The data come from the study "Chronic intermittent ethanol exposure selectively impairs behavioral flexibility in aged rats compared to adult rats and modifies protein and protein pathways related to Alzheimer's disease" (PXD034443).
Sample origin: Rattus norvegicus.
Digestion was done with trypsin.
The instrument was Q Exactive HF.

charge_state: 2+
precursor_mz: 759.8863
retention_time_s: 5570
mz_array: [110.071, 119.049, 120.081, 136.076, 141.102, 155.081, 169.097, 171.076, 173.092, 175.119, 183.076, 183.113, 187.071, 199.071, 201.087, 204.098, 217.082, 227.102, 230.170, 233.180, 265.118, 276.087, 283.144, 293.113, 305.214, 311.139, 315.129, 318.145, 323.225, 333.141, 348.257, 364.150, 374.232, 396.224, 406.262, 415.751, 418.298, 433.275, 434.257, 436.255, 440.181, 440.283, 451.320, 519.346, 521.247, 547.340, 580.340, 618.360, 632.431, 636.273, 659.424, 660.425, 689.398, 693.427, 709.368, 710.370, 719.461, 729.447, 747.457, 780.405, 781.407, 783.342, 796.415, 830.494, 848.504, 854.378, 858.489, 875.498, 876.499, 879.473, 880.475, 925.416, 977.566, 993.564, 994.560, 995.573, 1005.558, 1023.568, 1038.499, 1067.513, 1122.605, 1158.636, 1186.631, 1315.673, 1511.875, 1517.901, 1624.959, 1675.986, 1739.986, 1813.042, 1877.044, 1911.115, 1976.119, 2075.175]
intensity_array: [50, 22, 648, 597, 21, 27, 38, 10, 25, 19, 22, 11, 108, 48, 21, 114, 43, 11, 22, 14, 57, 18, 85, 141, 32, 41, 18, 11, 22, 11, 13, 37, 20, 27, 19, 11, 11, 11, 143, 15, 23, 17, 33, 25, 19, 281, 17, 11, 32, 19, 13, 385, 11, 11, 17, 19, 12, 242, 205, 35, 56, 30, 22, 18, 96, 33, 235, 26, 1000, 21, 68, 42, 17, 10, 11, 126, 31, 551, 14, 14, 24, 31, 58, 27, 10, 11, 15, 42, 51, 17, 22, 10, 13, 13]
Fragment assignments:
- y2+, 204.098
- y3+, 333.141
- b1+, 434.257
- b2+, 547.340
- b3+, 660.425
- b4+, 747.457
- b5+, 876.499
- b6+, 1023.568
- b7+, 1186.631
- b8+, 1315.673
- y2-NH3+, 187.071
- y3-H2O+, 315.129
- y9-H2O+, 1067.513
- b4-H2O+, 729.447
- b5-H2O+, 858.489
- b6-H2O+, 1005.558
- a1+, 406.262
- a2+, 519.346
- a3+, 632.431
- a4+, 719.461
- a5+, 848.504
- a6+, 995.573
- a7+, 1158.636
- int EA-CO, 173.092
- int EA-H2O, 183.076
- int SE-H2O, 199.071
- int EA, 201.087
- int SE, 217.082
- int YE-CO, 265.118
- int FY-CO, 283.144
- int YE, 293.113
- int FY, 311.139
- int SEF, 364.150
- int EFY, 440.181
- immonium F, 120.081
- immonium Y, 136.076
- cleaved tag, 305.214
Shortlist:
1. (+304.21)-ELLSEFYEAN - confident
Mods: a TMTpro tag on the N-terminus
Chemical formula: C63[13C]7H104N12[15N]2O23
Monoisotopic mass: 1517.7574 Da
Explained intensity: 82%
Cleavages seen: 8 of 9
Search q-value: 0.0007
Protein: Protein RUFY3 (Rufy3, Q5FVJ0)
Protein's organism: Rattus norvegicus
Observed mass: 1517.758 Da
Termini: one end was not made by the enzyme